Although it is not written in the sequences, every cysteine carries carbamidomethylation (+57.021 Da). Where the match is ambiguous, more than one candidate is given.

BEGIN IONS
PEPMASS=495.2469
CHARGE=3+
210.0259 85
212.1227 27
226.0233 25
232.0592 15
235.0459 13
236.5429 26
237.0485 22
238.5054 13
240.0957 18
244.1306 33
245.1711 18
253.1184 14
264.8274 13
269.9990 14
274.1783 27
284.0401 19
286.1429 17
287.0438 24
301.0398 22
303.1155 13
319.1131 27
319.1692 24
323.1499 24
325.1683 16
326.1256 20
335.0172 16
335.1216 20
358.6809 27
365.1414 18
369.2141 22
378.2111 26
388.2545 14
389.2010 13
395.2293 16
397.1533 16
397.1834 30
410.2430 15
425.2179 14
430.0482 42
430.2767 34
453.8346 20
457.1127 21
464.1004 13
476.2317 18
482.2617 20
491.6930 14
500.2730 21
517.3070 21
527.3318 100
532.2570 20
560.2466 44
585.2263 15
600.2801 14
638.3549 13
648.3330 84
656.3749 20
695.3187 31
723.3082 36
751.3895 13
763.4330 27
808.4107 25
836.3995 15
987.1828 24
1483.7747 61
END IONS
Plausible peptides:
  [Gln->pyro-Glu]-QREYYLMEQLK (confident, 99%)
Mods: cyclisation to pyroglutamate on the N-terminus
Molecular formula: C67H102N16O20S
Precursor mass error: +0.8 ppm
Backbone bonds with an ion: 6 of 10
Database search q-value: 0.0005
Protein: Lon protease homolog, mitochondrial (PIM1, P36775)
Species: Saccharomyces cerevisiae
Neutral mass: 1482.719 Da
Order not shown by the fragments: Q1-E3, Q9-K11
Assignments: 388.2545: y3 | 397.1834: b3 | 500.2730: y4-NH3 | 517.3070: y4 | 560.2466: b4 | 600.2801: y9-NH3^2 | 648.3330: y5 | 695.3187: a5 | 723.3082: b5 | 836.3995: b6

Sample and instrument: Taxonomy: Saccharomyces cerevisiae. Sample conditions: material: mitochondria. Proteolytic enzyme: trypsin. Data were collected on impact II. Where isotope peaks gave a fragment's charge, it was converted to its singly charged m/z.